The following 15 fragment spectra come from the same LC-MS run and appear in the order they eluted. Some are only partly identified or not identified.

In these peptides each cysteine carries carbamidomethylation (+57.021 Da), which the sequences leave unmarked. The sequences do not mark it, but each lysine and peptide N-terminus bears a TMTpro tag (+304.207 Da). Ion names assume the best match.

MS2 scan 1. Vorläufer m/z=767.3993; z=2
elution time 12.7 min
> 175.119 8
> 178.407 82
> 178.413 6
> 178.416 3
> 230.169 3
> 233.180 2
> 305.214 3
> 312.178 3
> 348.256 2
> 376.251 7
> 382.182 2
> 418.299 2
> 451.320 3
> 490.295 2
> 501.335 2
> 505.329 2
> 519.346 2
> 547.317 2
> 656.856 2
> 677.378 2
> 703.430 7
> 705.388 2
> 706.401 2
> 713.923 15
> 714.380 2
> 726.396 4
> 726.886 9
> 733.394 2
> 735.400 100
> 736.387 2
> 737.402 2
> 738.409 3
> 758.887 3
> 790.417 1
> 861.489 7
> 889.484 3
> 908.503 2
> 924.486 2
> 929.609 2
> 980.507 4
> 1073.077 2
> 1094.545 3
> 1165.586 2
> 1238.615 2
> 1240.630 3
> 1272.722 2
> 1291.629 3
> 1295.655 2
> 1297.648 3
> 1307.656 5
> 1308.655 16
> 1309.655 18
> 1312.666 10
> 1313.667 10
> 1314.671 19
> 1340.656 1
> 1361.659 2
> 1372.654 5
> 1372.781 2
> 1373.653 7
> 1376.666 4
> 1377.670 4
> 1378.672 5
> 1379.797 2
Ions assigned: y1 175.12, y2 312.18, b1 376.25, b2 490.30, b3 547.32, b4 733.39, b5 790.42, b6 889.48, y3-NH3 382.18, y7-CH4SO 737.40, y9-CH4SO 980.51, y10-CH4SO 1094.55, a1 348.26, a6 861.49, prec-CH4SO²⁺ 735.40, prec-NH3²⁺ 758.89, whole tag 305.21
Candidate peptides: {"ANGWGVM[Oxidation]VSHR": "90%"}
Elemental formula: C60[13C]7H105N19[15N]2O18S
Precursor mass error: -0.1 ppm
Species: Homo sapiens
Measured neutral mass: 1532.784 Da
Stretches of unproven order: M7-S9

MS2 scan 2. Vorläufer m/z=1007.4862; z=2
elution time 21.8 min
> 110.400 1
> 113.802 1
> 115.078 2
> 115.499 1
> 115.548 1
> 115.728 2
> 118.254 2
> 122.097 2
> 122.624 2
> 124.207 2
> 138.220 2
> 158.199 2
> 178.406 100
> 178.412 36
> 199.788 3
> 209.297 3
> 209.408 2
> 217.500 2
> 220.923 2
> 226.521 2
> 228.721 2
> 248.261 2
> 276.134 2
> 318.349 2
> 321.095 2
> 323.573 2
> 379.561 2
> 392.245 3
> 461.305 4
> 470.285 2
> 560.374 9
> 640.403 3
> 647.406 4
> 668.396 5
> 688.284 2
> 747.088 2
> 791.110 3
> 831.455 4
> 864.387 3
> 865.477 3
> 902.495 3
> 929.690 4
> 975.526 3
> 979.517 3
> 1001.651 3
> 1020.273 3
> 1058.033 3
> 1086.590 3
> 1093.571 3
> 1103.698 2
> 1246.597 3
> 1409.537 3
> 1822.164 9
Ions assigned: y8 864.39, b2 461.31, b3 560.37, b4 647.41, b6 865.48, b7 979.52, b8 1093.57, y2-H2O 276.13, b9-CH4SO 1086.59
Candidate peptides: {"GVVSM[Oxidation]ANNGPNTNGSQF": "90%"}
Elemental formula: C77[13C]7H133N23[15N]2O30S
Precursor mass error: +1.6 ppm
Species: Homo sapiens
Measured neutral mass: 2012.958 Da
Stretches of unproven order: G1-V2, M5-A6, P10-F17

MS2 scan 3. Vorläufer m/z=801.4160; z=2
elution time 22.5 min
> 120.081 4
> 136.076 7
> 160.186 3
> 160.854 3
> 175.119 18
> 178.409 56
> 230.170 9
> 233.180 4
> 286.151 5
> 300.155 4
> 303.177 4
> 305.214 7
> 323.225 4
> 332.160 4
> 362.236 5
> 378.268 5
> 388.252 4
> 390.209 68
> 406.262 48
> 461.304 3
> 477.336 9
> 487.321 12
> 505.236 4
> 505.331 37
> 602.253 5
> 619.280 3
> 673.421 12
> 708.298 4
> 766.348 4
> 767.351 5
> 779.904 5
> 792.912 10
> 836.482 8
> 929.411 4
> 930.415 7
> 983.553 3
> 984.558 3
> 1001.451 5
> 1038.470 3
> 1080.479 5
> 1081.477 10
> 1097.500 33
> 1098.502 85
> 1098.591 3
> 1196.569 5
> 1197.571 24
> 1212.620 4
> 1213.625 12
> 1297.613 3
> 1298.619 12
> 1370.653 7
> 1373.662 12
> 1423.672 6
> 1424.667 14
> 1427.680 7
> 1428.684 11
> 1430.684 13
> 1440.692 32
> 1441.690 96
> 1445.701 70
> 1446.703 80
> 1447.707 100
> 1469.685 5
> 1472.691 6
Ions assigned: y1 175.12, y2 303.18, y3 390.21, y4 505.24, y5 619.28, y6 766.35, y7 929.41, y9 1097.50, y10 1196.57, b1 406.26, b2 505.33, b4 673.42, b5 836.48, b6 983.55, b8 1212.62, y2-NH3 286.15, y5-NH3 602.25, y9-NH3 1080.48, b2-H2O 487.32, a1 378.27, a2 477.34, int. PAY 332.16, int. PAYFND 708.30, F immonium 120.08, Y immonium 136.08, whole tag 305.21, b6 M+1 984.56
Candidate peptides: {"TVPAYFNDSQR": "99%"}
Elemental formula: C65[13C]7H109N17[15N]2O22
Precursor mass error: +0.3 ppm
Measured neutral mass: 1600.817 Da
Stretches of unproven order: P3-A4

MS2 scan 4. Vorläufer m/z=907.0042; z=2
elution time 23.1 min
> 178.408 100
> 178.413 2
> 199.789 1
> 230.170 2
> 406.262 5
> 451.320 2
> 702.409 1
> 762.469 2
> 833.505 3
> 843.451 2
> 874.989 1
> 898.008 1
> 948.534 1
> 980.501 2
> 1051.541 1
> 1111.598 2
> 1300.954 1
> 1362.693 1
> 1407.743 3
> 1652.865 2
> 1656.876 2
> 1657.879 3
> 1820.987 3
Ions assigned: y1 451.32, y4 762.47, y5 833.51, y6 948.53, y7 1111.60, y10 1407.74, b1 406.26, b4 702.41, b6 980.50, b7 1051.54, b10 1362.69
Candidate peptides: {"TPAQYDASE[Dehydrated]LK": "45%", "TPAQYDAS[Dehydrated]ELK": "40%"}
Measured neutral mass: 1811.994 Da

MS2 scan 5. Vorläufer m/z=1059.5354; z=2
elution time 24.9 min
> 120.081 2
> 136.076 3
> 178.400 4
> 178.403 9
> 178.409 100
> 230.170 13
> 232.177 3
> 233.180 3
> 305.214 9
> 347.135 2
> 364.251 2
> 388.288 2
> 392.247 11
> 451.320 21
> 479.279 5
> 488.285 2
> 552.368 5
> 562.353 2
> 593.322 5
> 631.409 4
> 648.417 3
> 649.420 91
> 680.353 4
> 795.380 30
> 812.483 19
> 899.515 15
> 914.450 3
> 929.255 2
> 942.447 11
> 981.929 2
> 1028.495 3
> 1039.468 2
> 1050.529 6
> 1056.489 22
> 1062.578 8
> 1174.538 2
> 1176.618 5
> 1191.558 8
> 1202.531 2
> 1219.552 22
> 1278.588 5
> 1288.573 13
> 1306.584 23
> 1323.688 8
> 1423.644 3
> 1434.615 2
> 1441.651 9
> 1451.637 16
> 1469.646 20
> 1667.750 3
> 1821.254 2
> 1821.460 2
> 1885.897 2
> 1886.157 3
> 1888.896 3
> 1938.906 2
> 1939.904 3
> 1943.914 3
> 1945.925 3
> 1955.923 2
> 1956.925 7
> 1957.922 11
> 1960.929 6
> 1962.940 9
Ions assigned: y1 451.32, y2 552.37, y3 649.42, y4 812.48, y5 899.52, y6 1062.58, y7 1176.62, y8 1323.69, b1 392.25, b2 479.28, b3 593.32, b4 680.35, b5 795.38, b6 942.45, b7 1056.49, b8 1219.55, b9 1306.58, b10 1469.65, b12 1667.75, y3-H2O 631.41, b7-NH3 1039.47, b8-NH3 1202.53, b9-H2O 1288.57, b10-H2O 1451.64, a1 364.25, a6 914.45, a7 1028.50, a8 1191.56, a9 1278.59, a10 1441.65, prec-H2O²⁺ 1050.53, F immonium 120.08, Y immonium 136.08, whole tag 305.21
Candidate peptides: {"SSNSDFNYSYPTK": "99%"}
Elemental formula: C82[13C]14H142N18[15N]4O31
Precursor mass error: +0.0 ppm
Species: Homo sapiens
Measured neutral mass: 2117.056 Da
Stretches of unproven order: none

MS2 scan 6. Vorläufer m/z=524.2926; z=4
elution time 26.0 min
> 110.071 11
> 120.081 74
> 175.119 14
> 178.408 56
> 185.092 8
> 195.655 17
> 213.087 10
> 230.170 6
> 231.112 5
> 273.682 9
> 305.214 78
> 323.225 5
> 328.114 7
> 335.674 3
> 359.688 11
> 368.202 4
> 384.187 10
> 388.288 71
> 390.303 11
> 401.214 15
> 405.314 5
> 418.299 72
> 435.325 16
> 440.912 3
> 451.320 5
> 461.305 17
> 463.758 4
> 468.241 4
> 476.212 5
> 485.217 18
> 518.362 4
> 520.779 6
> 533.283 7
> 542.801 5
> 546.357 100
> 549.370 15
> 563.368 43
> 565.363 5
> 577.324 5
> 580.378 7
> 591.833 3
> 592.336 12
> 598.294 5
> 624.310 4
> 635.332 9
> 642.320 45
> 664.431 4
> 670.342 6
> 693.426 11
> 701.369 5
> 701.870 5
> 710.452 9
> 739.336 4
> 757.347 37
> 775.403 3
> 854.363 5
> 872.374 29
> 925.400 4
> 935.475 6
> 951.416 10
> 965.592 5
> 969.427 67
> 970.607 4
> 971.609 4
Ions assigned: y1 175.12, y3 401.21, y6 642.32, y7 757.35, y8 872.37, y9 969.43, y9²⁺ 485.22, y10²⁺ 701.37, b1 418.30, b2 546.36, b3 693.43, b4²⁺ 563.37, y3-NH3 384.19, y6-H2O 624.31, y7-H2O 739.34, y8-H2O 854.36, y9-H2O 951.42, y9-H2O²⁺ 476.21, a1 390.30, a2 518.36, int. T[Dehydrated]T 185.09, int. PD 213.09, int. PDD 328.11, int. FK 580.38, F immonium 120.08, whole tag 305.21, y10²⁺ M+1 701.87
Candidate peptides: {"IQFKPDDGT[Dehydrated]TPER": "45%", "IQFKPDDGTT[Dehydrated]PER": "45%"}
Species: Homo sapiens
Measured neutral mass: 2093.141 Da

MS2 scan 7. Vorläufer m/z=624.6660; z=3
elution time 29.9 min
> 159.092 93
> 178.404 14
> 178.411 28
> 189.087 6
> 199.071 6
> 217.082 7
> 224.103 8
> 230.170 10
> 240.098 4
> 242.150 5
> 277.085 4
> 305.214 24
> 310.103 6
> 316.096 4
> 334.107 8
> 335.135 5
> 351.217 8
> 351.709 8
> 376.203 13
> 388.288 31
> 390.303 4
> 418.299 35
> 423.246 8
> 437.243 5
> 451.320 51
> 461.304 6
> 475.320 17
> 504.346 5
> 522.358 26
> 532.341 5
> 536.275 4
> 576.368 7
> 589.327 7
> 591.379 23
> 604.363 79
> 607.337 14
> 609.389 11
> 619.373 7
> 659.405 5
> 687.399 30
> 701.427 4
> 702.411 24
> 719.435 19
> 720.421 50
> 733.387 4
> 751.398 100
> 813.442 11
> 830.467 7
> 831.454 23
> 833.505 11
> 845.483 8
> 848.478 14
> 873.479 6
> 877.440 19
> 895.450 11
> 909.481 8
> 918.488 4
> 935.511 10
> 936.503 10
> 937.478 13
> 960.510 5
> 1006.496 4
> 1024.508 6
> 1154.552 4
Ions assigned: y1 451.32, y2 522.36, y3 591.38, y4 719.44, y5 848.48, y6 935.51, b1 418.30, b2 475.32, b3 604.36, b4 751.40, b5 937.48, b6 1024.51, y2-H2O 504.35, y4-H2O 701.43, y4-NH3 702.41, y4-H2O²⁺ 351.22, y4-NH3²⁺ 351.71, y5-H2O 830.47, y5-NH3 831.45, y6-NH3 918.49, b4-CH4SO 687.40, b4-H2O 733.39, b5-CH4SO 873.48, b6-CH4SO 960.51, b6-H2O 1006.50, a1 390.30, a3 576.37, a5 909.48, int. SE-CO 189.09, int. SE-H2O 199.07, int. SE 217.08, int. EM[Oxidation] 277.09, int. GEM[Oxidation]-H2O 316.10, int. GEM[Oxidation] 334.11, W immonium 159.09, whole tag 305.21
Candidate peptides: {"LGEM[Oxidation]WSEQS[Dehydrated]AK": "85%"}
Elemental formula: C70[13C]14H132N16[15N]4O25S
Precursor mass error: +0.9 ppm
Species: Homo sapiens
Measured neutral mass: 1870.976 Da
Stretches of unproven order: none

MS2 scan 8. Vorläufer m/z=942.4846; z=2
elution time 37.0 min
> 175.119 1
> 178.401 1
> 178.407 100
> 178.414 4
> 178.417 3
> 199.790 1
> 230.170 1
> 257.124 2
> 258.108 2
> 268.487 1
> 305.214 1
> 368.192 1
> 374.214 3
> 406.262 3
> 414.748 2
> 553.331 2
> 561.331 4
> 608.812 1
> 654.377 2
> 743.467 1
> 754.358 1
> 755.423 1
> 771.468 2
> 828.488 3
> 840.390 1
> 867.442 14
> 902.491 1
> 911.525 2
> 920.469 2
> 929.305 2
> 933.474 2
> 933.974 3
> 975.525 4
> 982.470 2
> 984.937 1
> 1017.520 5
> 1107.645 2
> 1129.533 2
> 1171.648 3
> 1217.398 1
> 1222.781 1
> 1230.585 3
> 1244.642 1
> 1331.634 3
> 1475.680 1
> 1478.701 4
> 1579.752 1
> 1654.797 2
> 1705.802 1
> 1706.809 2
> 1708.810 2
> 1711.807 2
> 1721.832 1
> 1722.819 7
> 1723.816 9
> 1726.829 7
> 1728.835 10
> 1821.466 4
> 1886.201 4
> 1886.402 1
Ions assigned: y1 175.12, y3 374.21, y7 754.36, y8 867.44, y9 982.47, y10 1129.53, y11 1230.59, y12 1331.63, y13 1478.70, b1 406.26, b2 553.33, b3 654.38, b4 755.42, b5 902.49, b6 1017.52, b9 1244.64, prec-H2O²⁺ 933.47, prec-NH3²⁺ 933.97, whole tag 305.21
Candidate peptides: {"TFTTFDLGGHEQAR": "99%"}
Elemental formula: C77[13C]7H127N21[15N]2O26
Precursor mass error: +2.6 ppm
Species: Homo sapiens
Measured neutral mass: 1882.955 Da
Stretches of unproven order: H10-E11, Q12-A13

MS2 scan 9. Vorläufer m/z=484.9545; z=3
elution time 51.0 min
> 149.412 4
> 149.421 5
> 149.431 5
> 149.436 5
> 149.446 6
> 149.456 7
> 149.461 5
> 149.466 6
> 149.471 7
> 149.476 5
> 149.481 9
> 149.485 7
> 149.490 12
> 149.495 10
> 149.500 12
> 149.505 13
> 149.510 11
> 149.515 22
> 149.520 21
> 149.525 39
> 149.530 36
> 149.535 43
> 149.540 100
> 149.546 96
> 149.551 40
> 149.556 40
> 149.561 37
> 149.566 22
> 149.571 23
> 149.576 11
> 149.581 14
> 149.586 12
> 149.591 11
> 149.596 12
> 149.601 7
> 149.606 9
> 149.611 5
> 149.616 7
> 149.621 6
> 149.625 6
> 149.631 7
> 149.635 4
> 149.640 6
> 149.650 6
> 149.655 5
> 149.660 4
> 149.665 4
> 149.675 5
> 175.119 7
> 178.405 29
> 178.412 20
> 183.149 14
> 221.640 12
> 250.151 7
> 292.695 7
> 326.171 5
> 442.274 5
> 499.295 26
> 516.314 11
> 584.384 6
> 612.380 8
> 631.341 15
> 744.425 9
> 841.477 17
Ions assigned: y1 175.12, y4 516.31, y5 631.34, y6 744.43, y7 841.48, b1 442.27, b1²⁺ 221.64, b2 499.30, b2²⁺ 250.15, b3 612.38, a3 584.38
Candidate peptides: {"HGIPIDLLDR": "55%", "HGIPLDLLDR": "30%"}
Measured neutral mass: 1451.842 Da

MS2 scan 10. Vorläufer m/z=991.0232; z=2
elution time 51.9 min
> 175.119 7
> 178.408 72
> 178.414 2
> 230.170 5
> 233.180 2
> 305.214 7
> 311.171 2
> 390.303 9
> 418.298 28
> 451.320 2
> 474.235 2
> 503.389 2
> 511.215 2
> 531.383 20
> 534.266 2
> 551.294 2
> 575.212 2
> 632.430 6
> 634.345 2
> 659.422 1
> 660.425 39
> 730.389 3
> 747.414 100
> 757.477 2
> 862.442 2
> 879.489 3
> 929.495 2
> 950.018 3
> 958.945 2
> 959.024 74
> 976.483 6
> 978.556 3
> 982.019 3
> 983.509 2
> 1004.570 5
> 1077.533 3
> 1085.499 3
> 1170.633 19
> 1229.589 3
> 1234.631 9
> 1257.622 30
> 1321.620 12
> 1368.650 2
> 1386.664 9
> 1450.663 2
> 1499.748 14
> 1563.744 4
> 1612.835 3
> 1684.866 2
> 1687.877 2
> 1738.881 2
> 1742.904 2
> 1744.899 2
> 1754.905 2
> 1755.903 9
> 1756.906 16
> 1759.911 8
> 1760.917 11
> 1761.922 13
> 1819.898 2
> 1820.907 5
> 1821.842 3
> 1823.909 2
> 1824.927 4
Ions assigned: y1 175.12, y4 551.29, y6 747.41, y7 862.44, y8 976.48, y9 1077.53, y11 1321.62, y12 1450.66, y13 1563.74, b1 418.30, b2 531.38, b3 660.43, b4 757.48, b8 1234.63, y4-NH3 534.27, y6-NH3 730.39, y11-CH4SO 1257.62, y12-CH4SO 1386.66, y13-CH4SO 1499.75, b8-CH4SO 1170.63, a1 390.30, a2 503.39, a3 632.43, prec-CH4SO²⁺ 959.02, prec-H2O²⁺ 982.02, int. PVN 311.17, int. PVNY 474.24, int. PM[Oxidation]TND 575.21, whole tag 305.21
Candidate peptides: {"LLEPM[Oxidation]TNDPVNYVR": "99%"}
Elemental formula: C81[13C]7H142N20[15N]2O27S
Precursor mass error: +0.4 ppm
Species: Homo sapiens
Measured neutral mass: 1980.032 Da
Stretches of unproven order: P9-V10, N11-V13

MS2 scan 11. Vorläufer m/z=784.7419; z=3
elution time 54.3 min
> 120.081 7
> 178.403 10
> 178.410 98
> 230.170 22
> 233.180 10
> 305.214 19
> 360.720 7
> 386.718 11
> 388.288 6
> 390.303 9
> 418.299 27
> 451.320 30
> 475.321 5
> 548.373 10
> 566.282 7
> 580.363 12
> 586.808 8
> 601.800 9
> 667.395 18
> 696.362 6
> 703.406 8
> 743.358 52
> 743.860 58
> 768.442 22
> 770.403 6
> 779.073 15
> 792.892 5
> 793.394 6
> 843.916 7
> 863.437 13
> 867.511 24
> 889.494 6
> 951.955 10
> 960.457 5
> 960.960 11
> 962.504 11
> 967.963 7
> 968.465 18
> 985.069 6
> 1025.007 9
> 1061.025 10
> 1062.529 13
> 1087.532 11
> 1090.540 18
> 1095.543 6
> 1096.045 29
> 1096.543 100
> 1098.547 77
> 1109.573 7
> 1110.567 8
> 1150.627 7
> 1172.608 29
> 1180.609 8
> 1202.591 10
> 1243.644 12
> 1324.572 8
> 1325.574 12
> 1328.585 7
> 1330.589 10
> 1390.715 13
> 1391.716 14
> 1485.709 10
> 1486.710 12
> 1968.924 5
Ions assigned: y1 451.32, y2 580.36, y3 667.40, y4 768.44, y5 867.51, y8 1172.61, y8²⁺ 586.81, y9 1243.64, y10 1390.72, y15²⁺ 967.96, b1 418.30, b2 475.32, b4 703.41, b5 863.44, b6 962.50, b7 1109.57, b8 1180.61, b11 1485.71, a1 390.30, prec-NH3³⁺ 779.07, F immonium 120.08, whole tag 305.21, b7 M+1 1110.57, y10 M+1 1391.72, b11 M+1 1486.71
Candidate peptides: {"LGNNCVFAPADVTSEK with a sodium ion in place of a proton (+21.982 Da); the site is not settled": "90%"}
Species: Homo sapiens
Measured neutral mass: 2351.204 Da

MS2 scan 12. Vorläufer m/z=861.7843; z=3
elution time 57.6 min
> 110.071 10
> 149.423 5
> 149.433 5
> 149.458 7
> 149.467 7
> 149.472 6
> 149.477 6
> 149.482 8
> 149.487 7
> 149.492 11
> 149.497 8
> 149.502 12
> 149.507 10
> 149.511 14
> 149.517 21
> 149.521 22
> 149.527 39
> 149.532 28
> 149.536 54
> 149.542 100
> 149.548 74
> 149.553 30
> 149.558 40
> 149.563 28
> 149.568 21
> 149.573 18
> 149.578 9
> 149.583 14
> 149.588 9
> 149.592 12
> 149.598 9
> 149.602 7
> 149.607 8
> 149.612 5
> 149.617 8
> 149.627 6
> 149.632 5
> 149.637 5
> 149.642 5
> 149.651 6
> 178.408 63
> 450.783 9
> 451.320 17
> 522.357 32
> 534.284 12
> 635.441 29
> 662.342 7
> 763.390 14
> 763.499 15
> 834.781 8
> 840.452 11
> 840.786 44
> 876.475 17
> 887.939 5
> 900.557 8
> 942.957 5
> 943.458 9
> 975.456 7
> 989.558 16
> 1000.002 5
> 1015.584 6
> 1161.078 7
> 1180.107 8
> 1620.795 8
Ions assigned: y1 451.32, y2 522.36, y3 635.44, y4 763.50, y5 900.56, y5²⁺ 450.78, y6 1015.58, b2 534.28, b4 662.34, b5 763.39, b6 876.48, b7 989.56, prec-CH4SO³⁺ 840.45, H immonium 110.07
Candidate peptides: {"NDGATILSMM[Oxidation]DVDHQIAK": "55%", "NDGATILSM[Oxidation]MDVDHQIAK": "45%"}
Species: Homo sapiens
Measured neutral mass: 2582.331 Da

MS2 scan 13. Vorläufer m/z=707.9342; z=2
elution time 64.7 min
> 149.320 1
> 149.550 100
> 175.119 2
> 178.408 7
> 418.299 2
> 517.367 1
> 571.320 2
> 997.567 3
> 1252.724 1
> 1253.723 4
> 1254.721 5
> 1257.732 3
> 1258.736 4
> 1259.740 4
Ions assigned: y1 175.12, y5 571.32, y9 997.57, b1 418.30, b2 517.37
Candidate peptides: {"IVLVDD[Dehydrated]SIVR": "20%", "IVLVDDS[Dehydrated]IVR": "10%"}
Measured neutral mass: 1413.854 Da

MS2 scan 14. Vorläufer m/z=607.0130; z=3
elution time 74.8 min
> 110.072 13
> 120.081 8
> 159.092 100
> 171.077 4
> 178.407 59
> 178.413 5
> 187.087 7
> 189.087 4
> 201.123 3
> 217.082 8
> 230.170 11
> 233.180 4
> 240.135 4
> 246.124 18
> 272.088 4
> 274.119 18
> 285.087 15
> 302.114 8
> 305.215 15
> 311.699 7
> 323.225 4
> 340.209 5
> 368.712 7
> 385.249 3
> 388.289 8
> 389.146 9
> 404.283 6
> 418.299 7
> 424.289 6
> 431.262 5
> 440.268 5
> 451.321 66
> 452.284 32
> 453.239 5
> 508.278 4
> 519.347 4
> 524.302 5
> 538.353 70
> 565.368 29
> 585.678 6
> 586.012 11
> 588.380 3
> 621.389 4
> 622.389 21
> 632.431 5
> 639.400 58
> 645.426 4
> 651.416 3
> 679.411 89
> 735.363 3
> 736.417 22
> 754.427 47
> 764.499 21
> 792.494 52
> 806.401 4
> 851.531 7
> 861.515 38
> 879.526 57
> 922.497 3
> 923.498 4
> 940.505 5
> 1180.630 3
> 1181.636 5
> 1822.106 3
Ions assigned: y1 451.32, y2 538.35, y3 639.40, y4 754.43, y5 940.51, b1 452.28, b2 565.37, b3 622.39, b4 679.41, b5 792.49, b6 879.53, b8 1180.63, y3-H2O 621.39, y4-H2O 736.42, y4-H2O²⁺ 368.71, y5-H2O 922.50, b6-H2O 861.52, a1 424.29, a4 651.42, a5 764.50, a6 851.53, int. TS-H2O 171.08, int. TS 189.09, int. LS 201.12, int. DT 217.08, int. SW-CO 246.12, int. SW 274.12, int. WD 302.11, int. SWD 389.15, F immonium 120.08, W immonium 159.09, whole tag 305.22, y5-H2O M+1 923.50
Candidate peptides: {"FIGGLSWDTSK": "99%"}
Elemental formula: C72[13C]14H133N15[15N]4O23
Precursor mass error: -0.1 ppm
Species: Homo sapiens
Measured neutral mass: 1818.017 Da
Stretches of unproven order: none

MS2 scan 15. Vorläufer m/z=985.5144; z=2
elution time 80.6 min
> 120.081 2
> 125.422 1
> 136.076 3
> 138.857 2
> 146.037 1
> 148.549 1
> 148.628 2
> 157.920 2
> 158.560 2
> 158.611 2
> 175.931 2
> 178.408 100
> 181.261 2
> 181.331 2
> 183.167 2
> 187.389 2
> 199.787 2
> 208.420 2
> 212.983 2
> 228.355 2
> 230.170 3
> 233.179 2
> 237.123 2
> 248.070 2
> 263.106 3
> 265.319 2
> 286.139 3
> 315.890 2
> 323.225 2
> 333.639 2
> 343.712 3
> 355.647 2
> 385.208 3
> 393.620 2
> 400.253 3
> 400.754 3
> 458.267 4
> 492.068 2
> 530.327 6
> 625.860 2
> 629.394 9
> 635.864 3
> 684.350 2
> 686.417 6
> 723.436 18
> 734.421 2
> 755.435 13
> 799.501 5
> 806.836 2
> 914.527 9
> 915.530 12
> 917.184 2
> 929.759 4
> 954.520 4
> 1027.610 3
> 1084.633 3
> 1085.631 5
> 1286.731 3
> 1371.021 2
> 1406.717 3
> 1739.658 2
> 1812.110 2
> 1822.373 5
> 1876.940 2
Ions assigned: b3 530.33, b4 629.39, b5 686.42, b6 799.50, b7 914.53, b8 1027.61, b9 1084.63, b11 1286.73, Y immonium 136.08
Candidate peptides: {"GPAVGIDLGTTYSCVGV": "90%"}
Elemental formula: C80[13C]7H141N19[15N]2O28S
Precursor mass error: -0.4 ppm
Species: Homo sapiens
Measured neutral mass: 1969.014 Da
Stretches of unproven order: G1-A3, Y12-V17

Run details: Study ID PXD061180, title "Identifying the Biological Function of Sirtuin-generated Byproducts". The sample originates from Homo sapiens. Experimental condition: strain: HCT116; material: cell lysate; extract: soluble fraction after 48-58 °C heat gradient; multiplexed treatments: water control, O-acetyl-ADP-ribose, ADP-ribose, nicotinamide, NAD, AMP (1 mM each). Protease for the digest: trypsin. Peptides were fragmented with HCD and the spectra were recorded on Orbitrap Fusion Lumos.